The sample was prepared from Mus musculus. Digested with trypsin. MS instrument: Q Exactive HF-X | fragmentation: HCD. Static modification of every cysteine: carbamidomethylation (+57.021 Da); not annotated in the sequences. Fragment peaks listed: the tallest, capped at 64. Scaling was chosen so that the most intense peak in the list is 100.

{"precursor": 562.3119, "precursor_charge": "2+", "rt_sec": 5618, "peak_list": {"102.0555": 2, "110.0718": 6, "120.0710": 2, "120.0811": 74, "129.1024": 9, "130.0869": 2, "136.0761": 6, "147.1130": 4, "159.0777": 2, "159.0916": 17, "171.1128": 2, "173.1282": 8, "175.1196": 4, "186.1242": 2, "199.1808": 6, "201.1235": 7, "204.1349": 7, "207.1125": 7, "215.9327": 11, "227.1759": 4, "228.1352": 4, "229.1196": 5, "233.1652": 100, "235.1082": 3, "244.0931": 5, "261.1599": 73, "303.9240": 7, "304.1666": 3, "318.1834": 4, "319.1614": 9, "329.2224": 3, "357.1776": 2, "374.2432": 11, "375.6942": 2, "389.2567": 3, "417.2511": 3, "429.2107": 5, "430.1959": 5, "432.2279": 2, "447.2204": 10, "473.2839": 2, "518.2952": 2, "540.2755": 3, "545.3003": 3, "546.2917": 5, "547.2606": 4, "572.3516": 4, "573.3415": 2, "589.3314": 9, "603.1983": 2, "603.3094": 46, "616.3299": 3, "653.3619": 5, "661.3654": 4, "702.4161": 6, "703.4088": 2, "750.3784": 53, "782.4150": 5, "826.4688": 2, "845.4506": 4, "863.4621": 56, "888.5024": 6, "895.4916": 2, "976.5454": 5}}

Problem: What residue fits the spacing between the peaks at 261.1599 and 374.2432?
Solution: Observed 113.0833, residue mass 113.0841, matched to leucine or isoleucine (L/I).

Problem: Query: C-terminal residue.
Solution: The residue is lysine (K).

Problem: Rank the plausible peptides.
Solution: FLLFGVQDGK
Confidence in the match: secure

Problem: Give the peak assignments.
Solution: {"147.1130": "y1", "204.1349": "y2", "319.1614": "y3", "447.2204": "y4", "546.2917": "y5", "603.3094": "y6", "750.3784": "y7", "375.6942": "y7^2", "863.4621": "y8", "976.5454": "y9", "261.1599": "b2", "374.2432": "b3", "129.1024": "y1-H2O", "130.0869": "y1-NH3", "186.1242": "y2-H2O", "429.2107": "y4-H2O", "430.1959": "y4-NH3", "845.4506": "y8-H2O", "233.1652": "a2", "199.1808": "internal LL-CO", "227.1759": "internal LL", "228.1352": "internal VQ", "244.0931": "internal QD", "304.1666": "internal FGV", "318.1834": "internal LFG", "417.2511": "internal LFGV", "432.2279": "internal FGVQ", "120.0811": "imm. F"}